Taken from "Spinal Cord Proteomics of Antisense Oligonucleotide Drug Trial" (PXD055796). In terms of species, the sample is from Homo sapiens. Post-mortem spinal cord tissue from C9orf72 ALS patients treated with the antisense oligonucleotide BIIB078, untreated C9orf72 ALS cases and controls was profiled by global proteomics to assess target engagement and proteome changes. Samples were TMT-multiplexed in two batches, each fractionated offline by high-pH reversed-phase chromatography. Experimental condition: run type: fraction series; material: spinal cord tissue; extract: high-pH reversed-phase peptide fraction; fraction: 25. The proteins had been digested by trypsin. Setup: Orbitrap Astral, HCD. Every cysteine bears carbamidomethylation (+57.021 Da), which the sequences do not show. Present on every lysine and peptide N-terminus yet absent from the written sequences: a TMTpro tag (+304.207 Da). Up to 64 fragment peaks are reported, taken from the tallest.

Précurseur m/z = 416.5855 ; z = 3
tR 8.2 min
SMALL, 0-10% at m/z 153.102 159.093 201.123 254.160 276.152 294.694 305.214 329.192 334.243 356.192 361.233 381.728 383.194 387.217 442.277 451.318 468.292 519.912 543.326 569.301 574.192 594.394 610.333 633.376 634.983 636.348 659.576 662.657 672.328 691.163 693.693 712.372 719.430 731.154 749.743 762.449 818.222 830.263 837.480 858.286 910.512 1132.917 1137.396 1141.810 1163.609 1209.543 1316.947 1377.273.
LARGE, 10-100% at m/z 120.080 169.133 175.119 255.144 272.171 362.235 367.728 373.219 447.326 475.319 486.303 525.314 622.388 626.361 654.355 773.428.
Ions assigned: 175.12 (y1 +R), 272.17 (y2 +P), 373.22 (y3 +T), 486.30 (y4 +L), 543.33 (y5 +G), 626.36 (y6 +T[Dehydrated]), 773.43 (y7 +F), 387.22 (y7++), 362.24 (b1 +G), 475.32 (b2 +L), 622.39 (b3 +F), 762.45 (b5 +T[Dehydrated]G), 254.16 (y2-H2O), 255.14 (y2-NH3), 356.19 (y3-NH3), 468.29 (y4-H2O), 525.31 (y5-H2O), 334.24 (a1), 447.33 (a2), 594.39 (a3), 120.08 (imm. F), 305.21 (whole tag)
Best candidate: GLFT[Dehydrated]GLTPR 90%
Modified residues: dehydration on T4; Elemental formula: C52[13C]7H95N13[15N]2O14; Precursor mass error: -0.9 ppm; Backbone bonds with an ion: 8 of 8; Protein match: Mitochondrial carrier homolog 2 (MTCH2, Q9Y6C9); Protein positions: 69-77; Organism: Homo sapiens; Order not fixed by the main ion series: none